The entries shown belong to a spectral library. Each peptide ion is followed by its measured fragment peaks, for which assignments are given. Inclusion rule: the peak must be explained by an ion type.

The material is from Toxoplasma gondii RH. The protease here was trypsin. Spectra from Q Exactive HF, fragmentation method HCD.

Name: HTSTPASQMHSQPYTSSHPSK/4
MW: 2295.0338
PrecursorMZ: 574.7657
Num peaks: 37
185.092 160 int. PS
197.104 93 int. HS-CO
211.119 125 a2+
216.097 100 int. SQ
221.103 113 b2-H2O+
225.099 105 int. HS
234.144 236 y2+
235.118 188 int. HP
239.114 612 b2+
262.628 178 b5++
269.107 91 int. MH
294.118 92 int. SSH-H2O
308.135 90 b3-H2O+
312.132 107 int. SSH
313.186 127 y3-H2O+
331.198 999 y3+
353.155 129 int. HSQ
397.183 92 b8-NH3++
409.182 392 b4-H2O+
413.180 373 int. TSSH
427.194 678 b4+
450.246 100 y4-H2O+
530.739 105 b10-H2O++
539.745 93 b10++
555.289 113 y5+
583.264 377 b11++
595.284 179 b6+
638.284 895 b12-H2O++
642.328 535 y6+
647.287 666 b12++
686.801 108 b13-H2O++
743.370 903 y7+
851.380 111 y15++
906.429 121 y8+
941.408 133 b9+
985.473 104 y9-H2O+
1003.482 216 y9+
Probability: 0.99

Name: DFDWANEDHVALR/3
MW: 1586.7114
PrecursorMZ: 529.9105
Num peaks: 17
110.072 138 immonium H
120.081 594 immonium F
159.092 518 immonium W
175.119 297 y1+
185.129 71 int. AL
235.108 999 a2+
263.103 149 b2+
274.119 278 int. DW-CO
302.114 156 int. DW
359.242 208 y3+
458.309 130 y4+
477.243 121 y8++
595.369 239 y5+
710.395 105 y6+
839.438 99 y7+
953.478 178 y8+
1024.528 145 y9+
Probability: 0.99